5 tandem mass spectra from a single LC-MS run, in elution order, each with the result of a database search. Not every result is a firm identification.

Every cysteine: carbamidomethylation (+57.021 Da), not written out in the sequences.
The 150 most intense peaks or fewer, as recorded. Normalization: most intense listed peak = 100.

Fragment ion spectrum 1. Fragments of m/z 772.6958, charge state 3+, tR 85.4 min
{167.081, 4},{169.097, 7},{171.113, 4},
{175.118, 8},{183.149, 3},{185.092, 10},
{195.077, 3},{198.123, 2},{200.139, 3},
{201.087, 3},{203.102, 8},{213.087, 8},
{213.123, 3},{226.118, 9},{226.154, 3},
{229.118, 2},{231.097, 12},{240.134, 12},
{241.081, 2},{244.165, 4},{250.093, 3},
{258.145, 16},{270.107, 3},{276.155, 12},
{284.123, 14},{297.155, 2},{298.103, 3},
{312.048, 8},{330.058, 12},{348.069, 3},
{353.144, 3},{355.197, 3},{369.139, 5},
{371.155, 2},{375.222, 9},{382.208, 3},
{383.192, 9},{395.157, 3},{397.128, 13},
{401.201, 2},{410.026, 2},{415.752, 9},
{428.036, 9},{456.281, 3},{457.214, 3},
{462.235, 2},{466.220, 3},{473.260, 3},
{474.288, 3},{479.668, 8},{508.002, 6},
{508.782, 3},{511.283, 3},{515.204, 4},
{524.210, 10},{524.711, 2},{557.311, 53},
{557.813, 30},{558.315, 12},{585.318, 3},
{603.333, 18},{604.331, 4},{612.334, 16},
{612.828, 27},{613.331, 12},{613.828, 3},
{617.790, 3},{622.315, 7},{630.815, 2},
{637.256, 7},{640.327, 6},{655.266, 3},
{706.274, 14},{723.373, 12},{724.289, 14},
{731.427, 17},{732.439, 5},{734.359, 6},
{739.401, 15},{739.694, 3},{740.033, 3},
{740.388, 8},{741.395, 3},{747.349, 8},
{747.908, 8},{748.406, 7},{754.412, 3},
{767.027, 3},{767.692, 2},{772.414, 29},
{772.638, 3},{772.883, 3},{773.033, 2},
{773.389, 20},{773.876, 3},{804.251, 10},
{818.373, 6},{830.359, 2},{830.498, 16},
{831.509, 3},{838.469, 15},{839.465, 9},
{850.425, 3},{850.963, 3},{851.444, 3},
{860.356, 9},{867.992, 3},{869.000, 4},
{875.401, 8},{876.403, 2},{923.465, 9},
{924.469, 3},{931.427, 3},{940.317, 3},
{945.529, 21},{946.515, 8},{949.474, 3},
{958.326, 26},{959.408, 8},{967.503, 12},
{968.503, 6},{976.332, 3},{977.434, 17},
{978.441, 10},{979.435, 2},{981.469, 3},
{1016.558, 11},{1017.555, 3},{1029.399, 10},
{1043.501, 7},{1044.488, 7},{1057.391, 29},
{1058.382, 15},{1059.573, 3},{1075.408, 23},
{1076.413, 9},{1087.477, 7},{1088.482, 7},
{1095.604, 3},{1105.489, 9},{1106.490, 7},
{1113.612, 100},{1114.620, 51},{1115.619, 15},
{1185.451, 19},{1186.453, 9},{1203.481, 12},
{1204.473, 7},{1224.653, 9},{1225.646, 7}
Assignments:
m/z 169.097: int(PA)
m/z 198.123: int(QP-CO)
m/z 203.102: a2
m/z 213.087: b2-H2O
m/z 226.118: int(QP)
m/z 229.118: int(EV)
m/z 231.097: b2
m/z 258.145: y2-H2O
m/z 270.107: b3-H2O
m/z 276.155: y2
m/z 284.123: int(PAD)
m/z 297.155: int(QPA)
m/z 371.155: b4-H2O
m/z 375.222: y3
m/z 382.208: int(PGVQ)
m/z 383.192: int(PADV)
m/z 415.752: y7++
m/z 456.281: y4-H2O
m/z 473.260: y8++
m/z 474.288: y4
m/z 479.668: b9-H2O++
m/z 508.782: y9++
m/z 511.283: int(PADVK)
m/z 557.311: y10++
m/z 557.813: y10++ isotope
m/z 558.315: y10++ 2nd isotope
m/z 585.318: y5-H2O
m/z 603.333: y5
m/z 604.331: y5 isotope
m/z 612.334: y11-H2O++
m/z 612.828: y11-NH3++
m/z 613.331: y11-NH3++ isotope
m/z 613.828: y11-NH3++ 2nd isotope
m/z 637.256: b6-H2O
m/z 640.327: int(PADVKE)
m/z 655.266: b6
m/z 724.289: b7-H3PO4
m/z 731.427: y6
m/z 739.401: y14-NH3++
m/z 747.908: y14++
m/z 748.406: y14++ isotope
m/z 767.027: p-NH3+++
m/z 804.251: b7-H2O
m/z 830.498: y7
m/z 945.529: y8
m/z 958.326: b9-H2O
m/z 976.332: b9
m/z 977.434: b10-H3PO4
m/z 978.441: b10-H3PO4 isotope
m/z 1016.558: y9
m/z 1017.555: y9 isotope
m/z 1043.501: y19++
m/z 1057.391: b10-H2O
m/z 1075.408: b10
m/z 1076.413: b10 isotope
m/z 1095.604: y10-H2O
m/z 1105.489: b11-H3PO4
m/z 1106.490: b11-H3PO4 isotope
m/z 1113.612: y10
m/z 1114.620: y10 isotope
m/z 1115.619: y10 2nd isotope
m/z 1185.451: b11-H2O
m/z 1186.453: b11-H2O isotope
m/z 1224.653: y11-NH3
m/z 1225.646: y11-NH3 isotope
Proposed peptide: ETGTEHS(+79.97)PGVQPADVKEVVEK (98%)
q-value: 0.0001 | Precursor neutral mass: 2315.066 Da | Order not fixed by the main ion series: E1-T2, G3-H6, P8-G9, E20-K21

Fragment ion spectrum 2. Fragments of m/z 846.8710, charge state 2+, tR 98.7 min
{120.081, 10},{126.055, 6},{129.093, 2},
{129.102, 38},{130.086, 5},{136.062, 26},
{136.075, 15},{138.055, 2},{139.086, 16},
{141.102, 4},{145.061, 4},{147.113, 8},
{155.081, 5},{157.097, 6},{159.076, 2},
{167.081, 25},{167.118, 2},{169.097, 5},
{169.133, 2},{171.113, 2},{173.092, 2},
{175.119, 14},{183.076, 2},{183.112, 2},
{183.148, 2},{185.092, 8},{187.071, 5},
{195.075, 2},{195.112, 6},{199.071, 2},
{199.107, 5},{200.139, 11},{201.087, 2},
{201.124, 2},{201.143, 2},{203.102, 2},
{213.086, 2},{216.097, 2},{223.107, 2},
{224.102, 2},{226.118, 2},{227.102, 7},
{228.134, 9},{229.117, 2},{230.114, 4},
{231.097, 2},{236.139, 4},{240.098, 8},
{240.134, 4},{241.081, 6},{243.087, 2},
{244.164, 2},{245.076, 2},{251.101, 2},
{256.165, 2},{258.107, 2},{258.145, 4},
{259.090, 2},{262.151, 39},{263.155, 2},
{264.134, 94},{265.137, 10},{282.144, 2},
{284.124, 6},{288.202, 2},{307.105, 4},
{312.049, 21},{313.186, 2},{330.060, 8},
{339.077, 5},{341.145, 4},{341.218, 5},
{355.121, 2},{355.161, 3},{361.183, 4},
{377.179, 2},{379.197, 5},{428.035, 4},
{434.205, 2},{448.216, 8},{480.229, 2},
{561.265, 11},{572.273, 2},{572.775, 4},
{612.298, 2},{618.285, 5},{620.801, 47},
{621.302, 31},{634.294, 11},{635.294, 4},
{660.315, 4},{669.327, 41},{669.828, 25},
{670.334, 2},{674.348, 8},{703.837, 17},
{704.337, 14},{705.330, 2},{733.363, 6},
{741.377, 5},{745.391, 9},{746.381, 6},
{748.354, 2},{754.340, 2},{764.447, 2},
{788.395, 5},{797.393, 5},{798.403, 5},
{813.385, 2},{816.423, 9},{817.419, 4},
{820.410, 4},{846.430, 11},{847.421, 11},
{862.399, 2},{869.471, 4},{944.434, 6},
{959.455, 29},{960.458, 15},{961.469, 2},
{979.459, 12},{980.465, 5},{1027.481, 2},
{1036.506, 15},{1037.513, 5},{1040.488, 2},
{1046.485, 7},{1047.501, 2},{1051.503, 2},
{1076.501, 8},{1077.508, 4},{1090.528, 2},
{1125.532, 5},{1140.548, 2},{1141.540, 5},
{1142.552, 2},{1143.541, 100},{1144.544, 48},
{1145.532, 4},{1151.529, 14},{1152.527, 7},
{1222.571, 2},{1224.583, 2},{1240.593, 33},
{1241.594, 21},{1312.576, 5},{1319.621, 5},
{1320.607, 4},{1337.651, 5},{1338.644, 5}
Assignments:
m/z 175.119: y1
m/z 258.107: b3-H3PO4
m/z 262.151: y2
m/z 263.155: y2 isotope
m/z 264.134: int(PPS-H2O)
m/z 265.137: int(PPS-H2O) isotope
m/z 282.144: int(PPS)
m/z 355.161: b4-H3PO4
m/z 377.179: y3
m/z 379.197: int(PPPS)
m/z 448.216: y4
m/z 480.229: y8++
m/z 572.273: y10++
m/z 620.801: y11++
m/z 621.302: y11++ isotope
m/z 634.294: y5
m/z 635.294: y5 isotope
m/z 660.315: y12-H2O++
m/z 669.327: y12++
m/z 669.828: y12++ isotope
m/z 670.334: y12++ 2nd isotope
m/z 703.837: y13-H3PO4++
m/z 704.337: y13-H3PO4++ isotope
m/z 733.363: y6
m/z 862.399: y7
m/z 959.455: y8
m/z 960.458: y8 isotope
m/z 961.469: y8 2nd isotope
m/z 1046.485: y9
m/z 1125.532: y10-H2O
m/z 1143.541: y10
m/z 1144.544: y10 isotope
m/z 1222.571: y11-H2O
m/z 1240.593: y11
m/z 1241.594: y11 isotope
m/z 1320.607: y12-NH3
m/z 1337.651: y12
m/z 1338.644: y12 isotope
Proposed peptide: STS(+79.97)PPPSPEVWADSR (90%) or S(+79.97)TSPPPSPEVWADSR (5%)
Precursor neutral mass: 1691.727 Da | Order not fixed by the main ion series: S1-S3

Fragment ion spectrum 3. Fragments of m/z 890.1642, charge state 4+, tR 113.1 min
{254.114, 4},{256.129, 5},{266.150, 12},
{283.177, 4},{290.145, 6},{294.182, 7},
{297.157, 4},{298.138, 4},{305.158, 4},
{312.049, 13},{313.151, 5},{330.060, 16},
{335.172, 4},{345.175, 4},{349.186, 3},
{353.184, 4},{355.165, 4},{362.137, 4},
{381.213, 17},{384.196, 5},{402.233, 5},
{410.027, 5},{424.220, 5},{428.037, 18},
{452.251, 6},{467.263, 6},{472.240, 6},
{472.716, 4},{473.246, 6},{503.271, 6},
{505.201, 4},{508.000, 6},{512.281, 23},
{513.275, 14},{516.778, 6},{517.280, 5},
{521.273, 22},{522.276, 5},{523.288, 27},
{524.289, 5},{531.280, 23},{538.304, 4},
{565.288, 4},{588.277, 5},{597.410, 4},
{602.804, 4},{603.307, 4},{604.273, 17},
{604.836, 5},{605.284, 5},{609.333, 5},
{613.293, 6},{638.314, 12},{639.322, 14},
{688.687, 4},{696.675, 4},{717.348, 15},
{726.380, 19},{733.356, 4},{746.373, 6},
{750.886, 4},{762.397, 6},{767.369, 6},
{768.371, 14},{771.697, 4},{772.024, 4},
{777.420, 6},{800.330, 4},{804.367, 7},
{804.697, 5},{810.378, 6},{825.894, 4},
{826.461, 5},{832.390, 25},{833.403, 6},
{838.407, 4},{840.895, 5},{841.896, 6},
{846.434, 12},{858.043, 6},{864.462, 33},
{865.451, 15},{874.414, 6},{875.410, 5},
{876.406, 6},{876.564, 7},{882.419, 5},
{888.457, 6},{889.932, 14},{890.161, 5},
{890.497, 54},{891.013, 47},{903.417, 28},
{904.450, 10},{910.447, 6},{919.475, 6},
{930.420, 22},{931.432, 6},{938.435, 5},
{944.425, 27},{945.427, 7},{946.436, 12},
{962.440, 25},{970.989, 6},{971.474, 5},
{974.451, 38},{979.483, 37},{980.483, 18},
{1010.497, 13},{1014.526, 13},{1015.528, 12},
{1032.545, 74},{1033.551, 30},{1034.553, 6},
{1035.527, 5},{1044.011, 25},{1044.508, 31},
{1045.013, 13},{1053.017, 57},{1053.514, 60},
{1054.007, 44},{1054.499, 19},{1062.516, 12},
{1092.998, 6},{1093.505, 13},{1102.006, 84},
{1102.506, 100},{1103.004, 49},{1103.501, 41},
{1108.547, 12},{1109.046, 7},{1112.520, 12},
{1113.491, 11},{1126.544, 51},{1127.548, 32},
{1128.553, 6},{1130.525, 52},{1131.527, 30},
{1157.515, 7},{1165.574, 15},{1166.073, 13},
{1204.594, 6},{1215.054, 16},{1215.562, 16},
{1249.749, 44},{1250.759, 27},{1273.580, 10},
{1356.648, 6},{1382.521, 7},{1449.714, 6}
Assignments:
m/z 256.129: int(PAS)
m/z 266.150: int(PPA)
m/z 283.177: b3-H2O
m/z 294.182: y2
m/z 297.157: int(APQ)
m/z 353.184: int(PPAS)
m/z 381.213: y3
m/z 424.220: int(PQPT)
m/z 452.251: y4
m/z 472.716: b9-H2O++
m/z 512.281: b5-H3PO4
m/z 516.778: b11-H3PO4++
m/z 517.280: b11-H3PO4++ isotope
m/z 521.273: int(PPASPA)
m/z 522.276: int(PPASPA) isotope
m/z 523.288: y5
m/z 524.289: y5 isotope
m/z 605.284: b12-H2O++
m/z 609.333: b6-H3PO4
m/z 613.293: int(PTEER)
m/z 638.314: y6
m/z 726.380: int(PTEERL)
m/z 768.371: b15-H2O++
m/z 777.420: b8-H3PO4
m/z 804.367: b7
m/z 841.896: b16++
m/z 864.462: b9-H3PO4
m/z 890.161: p++++
m/z 930.420: y8
m/z 938.435: y16++
m/z 944.425: b9-H2O
m/z 945.427: b9-H2O isotope
m/z 962.440: b9
m/z 1032.545: b11-H3PO4
m/z 1033.551: b11-H3PO4 isotope
m/z 1034.553: b11-H3PO4 2nd isotope
m/z 1053.017: y19-H3PO4++
m/z 1053.514: y19-H3PO4++ isotope
m/z 1054.007: y19-H3PO4++ 2nd isotope
m/z 1092.998: y19-H2O++
m/z 1093.505: y19-H2O++ isotope
m/z 1102.006: y19++
m/z 1102.506: y19++ isotope
m/z 1103.004: y19++ 2nd isotope
m/z 1103.501: y19++ 3rd isotope
m/z 1112.520: b11-H2O
m/z 1113.491: b11-NH3
m/z 1126.544: y10
m/z 1127.548: y10 isotope
m/z 1128.553: y10 2nd isotope
m/z 1130.525: b11
m/z 1131.527: b11 isotope
m/z 1157.515: y20-NH3++
m/z 1165.574: y21-H3PO4++
m/z 1166.073: y21-H3PO4++ isotope
Proposed peptide: AKTQT(+79.97)PPASPAPQPTEERLPSS(+79.97)PVYEDAASFK (70%) or AKTQT(+79.97)PPASPAPQPTEERLPS(+79.97)SPVYEDAASFK (15%) or AKT(+79.97)QTPPASPAPQPTEERLPSS(+79.97)PVYEDAASFK (5%)
Precursor neutral mass: 3556.628 Da

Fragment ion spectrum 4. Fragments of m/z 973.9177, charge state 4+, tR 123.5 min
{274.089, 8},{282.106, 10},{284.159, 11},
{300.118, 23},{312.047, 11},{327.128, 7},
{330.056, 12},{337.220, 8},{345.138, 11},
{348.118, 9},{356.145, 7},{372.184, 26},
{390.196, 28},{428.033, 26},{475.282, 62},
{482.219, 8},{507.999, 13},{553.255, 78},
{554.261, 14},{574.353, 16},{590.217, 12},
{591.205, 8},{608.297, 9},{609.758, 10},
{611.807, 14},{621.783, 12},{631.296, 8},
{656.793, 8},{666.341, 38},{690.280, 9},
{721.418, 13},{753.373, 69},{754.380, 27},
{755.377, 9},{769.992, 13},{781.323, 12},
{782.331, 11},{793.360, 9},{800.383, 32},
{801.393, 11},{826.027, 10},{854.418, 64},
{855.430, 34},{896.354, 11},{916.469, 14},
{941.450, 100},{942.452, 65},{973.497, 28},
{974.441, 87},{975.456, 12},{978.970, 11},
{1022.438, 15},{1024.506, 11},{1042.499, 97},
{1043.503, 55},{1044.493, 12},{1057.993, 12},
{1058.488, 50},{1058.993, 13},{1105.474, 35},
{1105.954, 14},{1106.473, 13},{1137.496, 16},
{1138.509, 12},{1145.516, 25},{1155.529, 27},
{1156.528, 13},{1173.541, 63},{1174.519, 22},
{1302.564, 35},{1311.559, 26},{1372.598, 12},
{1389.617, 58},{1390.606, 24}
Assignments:
m/z 284.159: int(PVS)
m/z 327.128: b4-H2O
m/z 345.138: b4
m/z 348.118: int(SEM)
m/z 372.184: y3-H2O
m/z 390.196: y3
m/z 553.255: y4
m/z 554.261: y4 isotope
m/z 666.341: y5
m/z 753.373: y6
m/z 754.380: y6 isotope
m/z 755.377: y6 2nd isotope
m/z 854.418: y7
m/z 941.450: y8
m/z 942.452: y8 isotope
m/z 1042.499: y9
m/z 1043.503: y9 isotope
m/z 1155.529: y10-H2O
m/z 1156.528: y10-H2O isotope
m/z 1173.541: y10
m/z 1311.559: b24-H3PO4++
m/z 1389.617: y12
Proposed peptide: GAESPFEEKSEKQSS(+79.97)PDQVS(+79.97)PVSEMTSTSLYQDK (50%) or GAESPFEEKSEKQS(+79.97)SPDQVS(+79.97)PVSEMTSTSLYQDK (15%) or GAESPFEEKSEKQS(+79.97)S(+79.97)PDQVSPVSEMTSTSLYQDK (15%)
Precursor neutral mass: 3891.642 Da

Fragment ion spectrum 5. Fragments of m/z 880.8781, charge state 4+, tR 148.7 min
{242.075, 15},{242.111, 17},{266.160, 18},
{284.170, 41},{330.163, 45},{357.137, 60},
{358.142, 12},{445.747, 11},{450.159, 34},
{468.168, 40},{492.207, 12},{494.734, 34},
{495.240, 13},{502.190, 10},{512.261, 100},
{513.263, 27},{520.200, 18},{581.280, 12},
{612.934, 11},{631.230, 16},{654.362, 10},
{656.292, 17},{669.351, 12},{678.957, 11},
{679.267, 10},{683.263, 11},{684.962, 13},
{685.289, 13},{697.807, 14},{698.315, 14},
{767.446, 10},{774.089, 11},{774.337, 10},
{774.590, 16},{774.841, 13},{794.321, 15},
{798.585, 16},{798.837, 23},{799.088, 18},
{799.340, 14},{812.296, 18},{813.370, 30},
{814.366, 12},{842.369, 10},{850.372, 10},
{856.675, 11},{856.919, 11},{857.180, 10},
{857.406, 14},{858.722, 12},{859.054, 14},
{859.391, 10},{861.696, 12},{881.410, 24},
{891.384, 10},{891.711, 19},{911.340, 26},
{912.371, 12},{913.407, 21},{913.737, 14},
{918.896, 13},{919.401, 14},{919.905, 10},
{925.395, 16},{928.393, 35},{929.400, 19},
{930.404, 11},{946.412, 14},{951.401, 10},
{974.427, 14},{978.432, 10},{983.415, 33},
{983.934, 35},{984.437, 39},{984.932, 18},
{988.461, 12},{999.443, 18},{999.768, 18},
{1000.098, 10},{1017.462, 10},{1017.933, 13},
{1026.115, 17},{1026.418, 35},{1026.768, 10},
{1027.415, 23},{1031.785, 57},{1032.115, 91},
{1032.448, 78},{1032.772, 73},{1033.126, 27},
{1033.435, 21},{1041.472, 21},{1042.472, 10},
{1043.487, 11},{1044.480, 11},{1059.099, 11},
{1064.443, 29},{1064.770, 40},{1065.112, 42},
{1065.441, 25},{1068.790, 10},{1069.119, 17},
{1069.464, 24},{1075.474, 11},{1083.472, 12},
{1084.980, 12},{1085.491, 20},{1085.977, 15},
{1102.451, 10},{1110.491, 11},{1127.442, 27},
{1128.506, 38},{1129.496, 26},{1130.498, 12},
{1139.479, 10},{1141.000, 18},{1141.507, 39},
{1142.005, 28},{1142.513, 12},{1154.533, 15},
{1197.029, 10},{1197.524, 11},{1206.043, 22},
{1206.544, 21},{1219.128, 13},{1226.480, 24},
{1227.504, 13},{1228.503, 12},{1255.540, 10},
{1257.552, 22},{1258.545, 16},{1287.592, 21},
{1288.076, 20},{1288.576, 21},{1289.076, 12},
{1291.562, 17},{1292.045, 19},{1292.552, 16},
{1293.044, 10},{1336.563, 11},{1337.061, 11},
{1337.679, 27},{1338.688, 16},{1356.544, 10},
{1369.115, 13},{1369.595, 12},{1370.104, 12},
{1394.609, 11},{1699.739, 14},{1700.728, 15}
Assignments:
m/z 242.111: int(PGS)
m/z 266.160: y2-H2O
m/z 284.170: y2
m/z 330.163: b3
m/z 357.137: int(PGSD)
m/z 358.142: int(PGSD) isotope
m/z 512.261: y4
m/z 513.263: y4 isotope
m/z 520.200: int(PGSDY)
m/z 581.280: y5-H3PO4
m/z 679.267: y5
m/z 683.263: int(PGSDYY)
m/z 697.807: y12-H3PO4++
m/z 698.315: y12-H3PO4++ isotope
m/z 798.585: y27++++
m/z 798.837: y27++++ isotope
m/z 799.088: y27++++ 2nd isotope
m/z 799.340: y27++++ 3rd isotope
m/z 813.370: y7-H3PO4
m/z 814.366: y7-H3PO4 isotope
m/z 891.384: y22+++
m/z 891.711: y22+++ isotope
m/z 911.340: y7
m/z 913.407: b16-NH3++
m/z 928.393: y8-H3PO4
m/z 929.400: y8-H3PO4 isotope
m/z 930.404: y8-H3PO4 2nd isotope
m/z 983.934: y17-H3PO4++
m/z 984.437: y17-H3PO4++ isotope
m/z 984.932: y17-H3PO4++ 2nd isotope
m/z 1041.472: y9-H3PO4
m/z 1042.472: y9-H3PO4 isotope
m/z 1064.443: y27+++
m/z 1064.770: y27+++ isotope
m/z 1065.112: y27+++ 2nd isotope
m/z 1065.441: y27+++ 3rd isotope
m/z 1083.472: b19++
m/z 1084.980: y19-H3PO4++
m/z 1085.491: y19-H3PO4++ isotope
m/z 1128.506: y10-H3PO4
m/z 1139.479: y9
m/z 1141.507: y20-H3PO4++
m/z 1142.005: y20-H3PO4++ isotope
m/z 1142.513: y20-H3PO4++ 2nd isotope
m/z 1206.043: y21-H3PO4++
m/z 1206.544: y21-H3PO4++ isotope
m/z 1226.480: y10
m/z 1257.552: y11-H3PO4
m/z 1258.545: y11-H3PO4 isotope
m/z 1287.592: y22-H3PO4++
m/z 1336.563: y22++
m/z 1337.061: y22++ isotope
m/z 1369.115: y23-H3PO4++
m/z 1394.609: y12-H3PO4
Proposed peptide: SIEPGSDYYELSDTRESVHESIDTMS(+79.97)PMHK (90%)
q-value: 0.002 | Precursor neutral mass: 3519.483 Da | Order not fixed by the main ion series: S1-E3, P4-Y8, Y9-H19, I22-D23, T24-M25, P27-M28, H29-K30

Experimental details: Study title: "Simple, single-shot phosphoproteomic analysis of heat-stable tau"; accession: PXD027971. Species listed for the study: Macaca mulatta and Rattus norvegicus. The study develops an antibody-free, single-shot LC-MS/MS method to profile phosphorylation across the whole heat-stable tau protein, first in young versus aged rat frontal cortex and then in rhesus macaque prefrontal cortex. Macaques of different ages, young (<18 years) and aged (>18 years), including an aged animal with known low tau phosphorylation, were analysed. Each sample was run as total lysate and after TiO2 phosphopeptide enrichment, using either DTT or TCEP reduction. The sample: material: dorsolateral prefrontal cortex; time: 28.6 years of age; age group: aged; extract: heat-stable fraction, TiO2 phosphopeptide enrichment. Enzymatic digestion was performed using trypsin. Instrument of acquisition: Q Exactive.